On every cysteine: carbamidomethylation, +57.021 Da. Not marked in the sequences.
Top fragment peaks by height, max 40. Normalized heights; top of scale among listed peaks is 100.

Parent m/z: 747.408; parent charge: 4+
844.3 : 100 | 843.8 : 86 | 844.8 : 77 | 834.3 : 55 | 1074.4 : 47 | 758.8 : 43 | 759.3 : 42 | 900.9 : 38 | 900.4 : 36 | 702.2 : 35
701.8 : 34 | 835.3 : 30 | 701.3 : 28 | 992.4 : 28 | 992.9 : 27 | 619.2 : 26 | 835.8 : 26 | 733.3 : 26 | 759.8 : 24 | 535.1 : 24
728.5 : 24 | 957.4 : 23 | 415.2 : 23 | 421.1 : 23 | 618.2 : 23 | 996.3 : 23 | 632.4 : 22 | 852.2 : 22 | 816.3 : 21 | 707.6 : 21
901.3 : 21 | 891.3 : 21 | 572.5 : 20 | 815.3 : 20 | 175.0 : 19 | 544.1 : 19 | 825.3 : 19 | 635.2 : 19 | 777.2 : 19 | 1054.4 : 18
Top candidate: YKELQDIIAILGLDELSEDDRLVVAR
P(correct): 0.90
Runners-up: none
Elemental formula: C132H220N34O44 | Theoretical neutral mass: 2985.6023 Da | Bond coverage: 9 of 25 | Protein: ATP synthase subunit beta (atpD, Q10Z38) | Residues: 388-413 | Protein's organism: Trichodesmium erythraeum | Observed mass: 2985.603 Da | Order not fixed by the main ion series: Y1-E3, L4-D6, D14-A25
Peak labels: y1 = 175.0 | y13 2+ = 758.8 | y14 2+ = 815.3 | y14 3+ = 544.1 | y15 2+ = 844.3 | y16 2+ = 900.9 | y17 2+ = 957.4 | y18 2+ = 992.4 | b3 = 421.1 | b6 = 777.2 | b9 = 1074.4

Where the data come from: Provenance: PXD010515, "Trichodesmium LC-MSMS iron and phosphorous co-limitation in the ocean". Sample from Trichodesmium erythraeum IMS101. Sample conditions: strain: IMS101. The proteins underwent trypsin digestion. Note that the instrument was Orbitrap Fusion. Expect fragment mass errors of up to 0.5 m/z.